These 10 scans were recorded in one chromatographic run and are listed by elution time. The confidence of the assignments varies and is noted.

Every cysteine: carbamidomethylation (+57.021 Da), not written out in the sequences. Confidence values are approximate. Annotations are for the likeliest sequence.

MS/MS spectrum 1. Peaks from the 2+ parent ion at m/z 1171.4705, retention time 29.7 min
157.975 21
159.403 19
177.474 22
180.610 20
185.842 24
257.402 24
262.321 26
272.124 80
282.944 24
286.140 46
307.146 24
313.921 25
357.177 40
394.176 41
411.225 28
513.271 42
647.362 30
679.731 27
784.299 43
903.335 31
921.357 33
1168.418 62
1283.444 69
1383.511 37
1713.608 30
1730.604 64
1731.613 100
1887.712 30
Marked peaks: 272.12 (b3) | 286.14 (int. GDL) | 307.15 (y2) | 357.18 (int. GDLA) | 394.18 (y3) | 513.27 (b6) | 784.30 (y6) | 903.34 (y7-H2O) | 921.36 (y7) | 1168.42 (y9) | 1283.44 (y10) | 1730.60 (y14) | 1731.61 (y14 M+1)
Potential peptides: {"VGDLAGVGCMVDSCHTCESCK": 0.90}
Calculated monoisotopic mass: 2340.9265 Da | Precursor mass error: -0.0 ppm | Organism: Flavobacterium johnsoniae

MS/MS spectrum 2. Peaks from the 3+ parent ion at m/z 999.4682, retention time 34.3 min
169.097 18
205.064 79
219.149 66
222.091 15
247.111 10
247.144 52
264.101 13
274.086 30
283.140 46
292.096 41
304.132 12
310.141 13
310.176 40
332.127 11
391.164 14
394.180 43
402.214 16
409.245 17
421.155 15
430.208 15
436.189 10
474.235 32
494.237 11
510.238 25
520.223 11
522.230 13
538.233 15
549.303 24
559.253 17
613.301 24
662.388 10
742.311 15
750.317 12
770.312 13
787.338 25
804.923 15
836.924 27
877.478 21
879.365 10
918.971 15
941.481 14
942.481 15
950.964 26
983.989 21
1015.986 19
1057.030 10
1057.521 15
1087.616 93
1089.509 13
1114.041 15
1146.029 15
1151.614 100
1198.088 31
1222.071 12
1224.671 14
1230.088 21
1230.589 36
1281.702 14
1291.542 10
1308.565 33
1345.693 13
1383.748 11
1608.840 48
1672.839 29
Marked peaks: 219.15 (a2) | 247.14 (b2) | 274.09 (int. M[Oxidation]GS-H2O) | 283.14 (int. PAN) | 292.10 (int. M[Oxidation]GS) | 304.13 (int. VM[Oxidation]G) | 310.18 (y2) | 391.16 (int. NFE) | 394.18 (b3) | 409.25 (y3) | 430.21 (int. PANF) | 474.24 (b5-CH4SO) | 510.24 (a5) | 520.22 (b5-H2O) | 522.23 (int. PETGH) | 538.23 (b5) | 549.30 (y5-CH4SO) | 559.25 (int. PANFE) | 613.30 (y5) | 662.39 (y6-CH4SO) | 804.92 (y15-CH4SO++) | 836.92 (y15++) | 877.48 (y8-CH4SO) | 918.97 (y18-CH4SO++) | 941.48 (y8) | 942.48 (y8 M+1) | 950.96 (y18++) | 1087.62 (y10-CH4SO) | 1151.61 (y10) | 1198.09 (y23-CH4SO++) | 1224.67 (y11-CH4SO) | 1230.09 (y23++) | 1230.59 (y23++ M+1) | 1281.70 (y12-CH4SO) | 1345.69 (y12) | 1608.84 (y15-CH4SO) | 1672.84 (y15)
Potential peptides: {"FVM[Oxidation]GSPANFEGGNPETGHPINTLGM[Oxidation]VYK": 0.90}
Calculated monoisotopic mass: 2995.3844 Da | Precursor mass error: -0.6 ppm | Organism: Flavobacterium johnsoniae

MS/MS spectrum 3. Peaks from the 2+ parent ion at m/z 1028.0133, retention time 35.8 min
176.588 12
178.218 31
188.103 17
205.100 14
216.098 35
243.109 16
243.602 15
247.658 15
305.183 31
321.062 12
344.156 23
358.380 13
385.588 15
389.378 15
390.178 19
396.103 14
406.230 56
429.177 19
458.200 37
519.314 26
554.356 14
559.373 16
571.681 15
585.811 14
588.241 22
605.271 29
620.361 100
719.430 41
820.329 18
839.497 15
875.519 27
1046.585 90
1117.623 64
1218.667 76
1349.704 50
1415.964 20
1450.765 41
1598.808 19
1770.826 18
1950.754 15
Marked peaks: 188.10 (a2) | 216.10 (b2) | 243.11 (int. QN) | 305.18 (y3) | 344.16 (b3) | 390.18 (int. QNF) | 406.23 (y4) | 458.20 (b4) | 519.31 (y5) | 588.24 (b5-NH3) | 605.27 (b5) | 620.36 (y6) | 719.43 (y7) | 820.33 (b7-NH3) | 875.52 (y9) | 1046.59 (y11) | 1117.62 (y12) | 1218.67 (y13) | 1349.70 (y14) | 1450.77 (y15)
Potential peptides: {"NTQNFTMTAGNGVVTLTSAK": 0.99}
Calculated monoisotopic mass: 2054.0103 Da | Precursor mass error: +0.9 ppm | Organism: Flavobacterium johnsoniae

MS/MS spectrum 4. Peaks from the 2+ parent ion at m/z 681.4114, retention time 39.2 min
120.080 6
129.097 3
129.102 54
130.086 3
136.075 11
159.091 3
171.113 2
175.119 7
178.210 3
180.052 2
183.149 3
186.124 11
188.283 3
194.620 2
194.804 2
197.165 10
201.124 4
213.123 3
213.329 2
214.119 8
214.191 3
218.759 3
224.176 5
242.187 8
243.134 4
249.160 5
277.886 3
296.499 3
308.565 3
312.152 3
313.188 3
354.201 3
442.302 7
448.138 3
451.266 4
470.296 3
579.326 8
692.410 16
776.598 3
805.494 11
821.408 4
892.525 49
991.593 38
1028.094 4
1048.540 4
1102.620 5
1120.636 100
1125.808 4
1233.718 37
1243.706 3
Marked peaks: 136.08 (Imm-Y) | 175.12 (y1) | 201.12 (int. SL) | 214.19 (a2) | 224.18 (b2-H2O) | 242.19 (b2) | 243.13 (int. IE) | 354.20 (b3-NH3) | 442.30 (a4) | 451.27 (y3) | 470.30 (b4) | 579.33 (y4) | 692.41 (y5) | 805.49 (y6) | 892.53 (y7) | 991.59 (y8) | 1102.62 (y9-H2O) | 1120.64 (y9) | 1233.72 (y10)
Potential peptides: {"KIEVSLLQYLR": 0.99}
Calculated monoisotopic mass: 1360.8078 Da | Precursor mass error: +0.3 ppm | Organism: Flavobacterium johnsoniae

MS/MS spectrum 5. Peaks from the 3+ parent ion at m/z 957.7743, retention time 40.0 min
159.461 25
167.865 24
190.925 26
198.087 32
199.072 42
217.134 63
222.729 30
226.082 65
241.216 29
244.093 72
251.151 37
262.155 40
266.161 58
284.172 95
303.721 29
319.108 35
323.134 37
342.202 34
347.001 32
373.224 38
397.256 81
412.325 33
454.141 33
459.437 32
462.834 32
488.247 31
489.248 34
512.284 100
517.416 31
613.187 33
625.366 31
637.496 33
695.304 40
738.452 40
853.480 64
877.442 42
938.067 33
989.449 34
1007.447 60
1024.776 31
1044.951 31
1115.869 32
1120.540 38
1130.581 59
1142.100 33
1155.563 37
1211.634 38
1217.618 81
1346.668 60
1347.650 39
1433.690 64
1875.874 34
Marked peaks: 226.08 (b2-H2O) | 244.09 (b2) | 251.15 (int. LH) | 266.16 (y2-H2O) | 284.17 (y2) | 319.11 (int. GNM[Oxidation]) | 323.13 (b3-H2O) | 342.20 (int. DLI) | 373.22 (int. PFK) | 397.26 (y3) | 512.28 (y4) | 625.37 (y5) | 738.45 (y6) | 853.48 (y7) | 1007.45 (b8) | 1120.54 (b9) | 1130.58 (y9) | 1217.62 (y10) | 1346.67 (y11) | 1433.69 (y12)
Potential peptides: {"ENPFKDFEIGNM[Oxidation]SESNYDLIDLHK": 0.99}
Calculated monoisotopic mass: 2870.3069 Da | Precursor mass error: -2.0 ppm | Organism: Flavobacterium johnsoniae

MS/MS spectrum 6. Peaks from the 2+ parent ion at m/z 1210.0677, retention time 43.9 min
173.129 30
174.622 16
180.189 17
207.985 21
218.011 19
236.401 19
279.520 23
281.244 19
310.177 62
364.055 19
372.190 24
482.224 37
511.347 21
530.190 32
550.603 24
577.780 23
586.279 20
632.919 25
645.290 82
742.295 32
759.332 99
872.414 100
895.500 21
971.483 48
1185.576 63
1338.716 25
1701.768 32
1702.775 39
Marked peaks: 173.13 (a2) | 310.18 (y2) | 372.19 (b4) | 482.22 (y4) | 645.29 (y5) | 742.30 (y6-NH3) | 759.33 (y6) | 872.41 (y7) | 971.48 (y8) | 1185.58 (y10) | 1701.77 (y15) | 1702.78 (y15 M+1)
Potential peptides: {"SLGNFAQGECGIDVVLNYGDYK": 0.90}
Calculated monoisotopic mass: 2418.1162 Da | Precursor mass error: +1.9 ppm | Organism: Flavobacterium johnsoniae

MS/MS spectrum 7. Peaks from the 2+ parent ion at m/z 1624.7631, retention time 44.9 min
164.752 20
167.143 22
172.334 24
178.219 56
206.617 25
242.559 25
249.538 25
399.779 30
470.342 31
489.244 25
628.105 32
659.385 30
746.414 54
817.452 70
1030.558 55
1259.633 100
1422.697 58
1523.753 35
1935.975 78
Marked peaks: 659.39 (y6) | 746.41 (y7) | 817.45 (y8) | 1030.56 (y10) | 1259.63 (y13) | 1422.70 (y14) | 1523.75 (y15) | 1935.98 (y19)
Potential peptides: {"FGNVGSYNMDLDPTLTTYGGDNVASNSGILR": 0.90}
Calculated monoisotopic mass: 3247.5092 Da | Precursor mass error: +0.8 ppm | Organism: Flavobacterium johnsoniae

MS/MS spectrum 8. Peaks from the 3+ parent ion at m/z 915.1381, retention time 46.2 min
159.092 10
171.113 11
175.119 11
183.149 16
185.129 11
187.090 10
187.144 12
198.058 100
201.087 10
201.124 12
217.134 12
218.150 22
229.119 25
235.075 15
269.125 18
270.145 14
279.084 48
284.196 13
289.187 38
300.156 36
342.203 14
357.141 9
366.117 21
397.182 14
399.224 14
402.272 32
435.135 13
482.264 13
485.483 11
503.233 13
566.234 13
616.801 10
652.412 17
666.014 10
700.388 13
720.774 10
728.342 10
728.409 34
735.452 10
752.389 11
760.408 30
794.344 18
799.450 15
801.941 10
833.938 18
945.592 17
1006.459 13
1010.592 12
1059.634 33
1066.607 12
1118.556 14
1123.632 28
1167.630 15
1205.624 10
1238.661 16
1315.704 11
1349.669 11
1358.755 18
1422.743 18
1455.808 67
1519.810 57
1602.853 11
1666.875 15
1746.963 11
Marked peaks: 201.12 (y2-NH3) | 218.15 (y2) | 269.13 (int. PGN) | 279.08 (b2) | 284.20 (int. LAV) | 289.19 (y3) | 300.16 (int. DLA) | 342.20 (int. LLD) | 366.12 (b3) | 397.18 (int. PGNQ) | 399.22 (int. DLAV) | 402.27 (y4) | 435.14 (b4-H2O) | 566.23 (b5) | 652.41 (y6) | 728.41 (y15-CH4SO++) | 735.45 (y7-CH4SO) | 760.41 (y15++) | 794.34 (b7) | 799.45 (y7) | 801.94 (y16-CH4SO++) | 833.94 (y16++) | 945.59 (y9-CH4SO) | 1059.63 (y11-CH4SO) | 1066.61 (y10) | 1123.63 (y11) | 1358.76 (y14-CH4SO) | 1422.74 (y14) | 1455.81 (y15-CH4SO) | 1519.81 (y15) | 1666.88 (y16)
Potential peptides: {"MM[Oxidation]SSLLDLAVFPGNQGGPLM[Oxidation]HIIAAK": 0.60, "M[Oxidation]MSSLLDLAVFPGNQGGPLM[Oxidation]HIIAAK": 0.40}
Organism: Flavobacterium johnsoniae

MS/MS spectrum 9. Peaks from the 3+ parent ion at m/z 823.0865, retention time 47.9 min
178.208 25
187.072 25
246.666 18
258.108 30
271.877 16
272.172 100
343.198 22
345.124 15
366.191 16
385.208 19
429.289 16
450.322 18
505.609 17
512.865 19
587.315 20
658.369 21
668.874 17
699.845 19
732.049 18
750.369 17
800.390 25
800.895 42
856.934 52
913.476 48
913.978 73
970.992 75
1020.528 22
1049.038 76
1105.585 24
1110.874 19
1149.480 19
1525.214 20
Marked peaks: 187.07 (b2) | 258.11 (b3) | 272.17 (y2) | 385.21 (int. LGVD) | 658.37 (y5) | 800.39 (y14++) | 800.90 (y14++ M+1) | 856.93 (y15++) | 913.48 (y16++) | 913.98 (y16++ M+1) | 970.99 (y17++) | 1020.53 (y18++) | 1049.04 (y19++) | 1105.59 (y20++)
Potential peptides: {"ADALGVDIITTSLGYFGDRTEPR": 0.90}
Calculated monoisotopic mass: 2466.2391 Da | Precursor mass error: -0.6 ppm | Organism: Flavobacterium johnsoniae

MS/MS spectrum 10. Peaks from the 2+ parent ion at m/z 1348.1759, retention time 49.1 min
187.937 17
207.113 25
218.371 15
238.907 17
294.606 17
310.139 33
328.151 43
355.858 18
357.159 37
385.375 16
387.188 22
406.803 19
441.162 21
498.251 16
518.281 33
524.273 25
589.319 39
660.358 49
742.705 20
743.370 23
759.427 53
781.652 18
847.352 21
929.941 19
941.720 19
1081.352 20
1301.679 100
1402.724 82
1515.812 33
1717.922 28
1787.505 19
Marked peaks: 207.11 (a2) | 310.14 (int. PET-H2O) | 328.15 (int. PET) | 357.16 (int. PMQ) | 387.19 (y3-H2O) | 518.28 (y4) | 589.32 (y5) | 660.36 (y6) | 759.43 (y7) | 847.35 (b8-H2O) | 1301.68 (y12) | 1402.72 (y13) | 1515.81 (y14) | 1717.92 (y16)
Potential peptides: {"SFESSPETLTTITPMQSVVAAIEEK": 0.90}
Calculated monoisotopic mass: 2694.3310 Da | Precursor mass error: +2.3 ppm | Organism: Flavobacterium johnsoniae

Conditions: Sample origin: Flavobacterium johnsoniae UW101. Sample details: strain: UW101; extract: SDS-PAGE gel bands, trypsin digest. The sample was digested using trypsin. The instrument used was Orbitrap Fusion Lumos.